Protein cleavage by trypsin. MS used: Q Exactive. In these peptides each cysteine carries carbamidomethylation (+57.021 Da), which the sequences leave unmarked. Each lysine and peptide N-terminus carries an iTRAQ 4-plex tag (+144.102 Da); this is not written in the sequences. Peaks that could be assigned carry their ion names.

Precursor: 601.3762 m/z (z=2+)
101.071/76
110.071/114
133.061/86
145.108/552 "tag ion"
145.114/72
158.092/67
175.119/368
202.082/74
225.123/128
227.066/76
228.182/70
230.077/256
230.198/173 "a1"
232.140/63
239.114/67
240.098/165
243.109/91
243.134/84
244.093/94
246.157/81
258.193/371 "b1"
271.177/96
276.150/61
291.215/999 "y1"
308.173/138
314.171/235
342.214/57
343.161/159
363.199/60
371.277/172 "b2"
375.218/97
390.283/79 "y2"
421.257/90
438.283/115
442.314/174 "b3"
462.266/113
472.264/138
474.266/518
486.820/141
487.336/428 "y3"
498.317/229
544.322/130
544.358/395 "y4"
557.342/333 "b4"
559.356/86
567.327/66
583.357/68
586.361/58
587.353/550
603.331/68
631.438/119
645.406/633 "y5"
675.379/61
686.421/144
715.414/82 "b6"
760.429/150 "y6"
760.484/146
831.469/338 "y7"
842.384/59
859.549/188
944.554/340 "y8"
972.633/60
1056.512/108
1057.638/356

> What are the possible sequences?
LLADTGPVK, probable

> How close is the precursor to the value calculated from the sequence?
The computed m/z is 601.3734; the error is therefore +4.7 ppm.

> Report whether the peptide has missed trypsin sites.
No, none.

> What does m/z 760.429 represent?
Assignment for m/z 760.429: y6, i.e. the last 6 residues (DTGPVK), charge 1+.